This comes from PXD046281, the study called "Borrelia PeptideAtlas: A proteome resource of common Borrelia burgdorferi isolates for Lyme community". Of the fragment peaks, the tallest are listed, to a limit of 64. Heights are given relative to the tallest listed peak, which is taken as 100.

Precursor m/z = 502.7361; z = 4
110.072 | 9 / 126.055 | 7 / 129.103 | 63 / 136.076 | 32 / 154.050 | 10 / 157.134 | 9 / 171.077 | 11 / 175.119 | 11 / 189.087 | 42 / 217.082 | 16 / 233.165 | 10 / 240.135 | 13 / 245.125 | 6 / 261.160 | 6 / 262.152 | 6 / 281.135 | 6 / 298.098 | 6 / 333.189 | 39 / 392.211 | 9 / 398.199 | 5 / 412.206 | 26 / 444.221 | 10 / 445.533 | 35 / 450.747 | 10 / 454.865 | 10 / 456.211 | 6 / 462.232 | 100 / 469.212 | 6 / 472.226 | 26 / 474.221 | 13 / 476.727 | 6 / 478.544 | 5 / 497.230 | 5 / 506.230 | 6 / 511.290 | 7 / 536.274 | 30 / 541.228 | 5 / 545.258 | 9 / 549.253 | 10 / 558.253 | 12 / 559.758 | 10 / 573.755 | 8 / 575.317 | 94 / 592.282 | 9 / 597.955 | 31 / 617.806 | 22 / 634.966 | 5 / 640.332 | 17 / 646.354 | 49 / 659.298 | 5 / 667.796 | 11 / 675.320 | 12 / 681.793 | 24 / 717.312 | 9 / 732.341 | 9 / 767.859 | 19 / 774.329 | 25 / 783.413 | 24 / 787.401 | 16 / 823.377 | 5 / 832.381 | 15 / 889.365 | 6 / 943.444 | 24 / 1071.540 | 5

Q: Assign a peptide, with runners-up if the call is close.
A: SEKEANDYKC[Carbamidomethyl]HALEASR
Estimated probability: 0.99

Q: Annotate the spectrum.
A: 175.119 y1, 262.152 y2, 333.189 y3, 462.232 y4, 575.317 y5, 646.354 y6, 783.413 y7, 392.211 y7 2+, 943.444 y8, 472.226 y8 2+, 1071.540 y9, 536.274 y9 2+, 617.806 y10 2+, 412.206 y10 3+, 675.320 y11 2+, 732.341 y12 2+, 767.859 y13 2+, 832.381 y14 2+, 597.955 y15 3+, 217.082 b2, 474.221 b4, 545.258 b5, 659.298 b6, 774.329 b7, 681.793 b11 2+, 454.865 b11 3+, 717.312 b12 2+, 478.544 b12 3+, 245.125 y2-NH3, 444.221 y4-H2O, 823.377 y14-H2O 2+, 456.211 b4-H2O, 189.087 a2, 298.098 internal-C[Carbamidomethyl]H, 497.230 internal-KC[Carbamidomethyl]HA, 110.072 imm H, 136.076 imm Y

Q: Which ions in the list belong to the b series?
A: b2, b4, b5, b6, b7, b11 and b12.

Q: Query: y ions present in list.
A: y1, y2, y3, y4, y5, y6, y7, y8, y9, y10, y11, y12, y13, y14 and y15.

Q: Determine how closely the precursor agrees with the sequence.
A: Error +1.8 ppm vs. calculated m/z 502.7352.

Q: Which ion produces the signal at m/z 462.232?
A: What appears at m/z 462.232 is y4, namely the last 4 residues (EASR), charge 1+.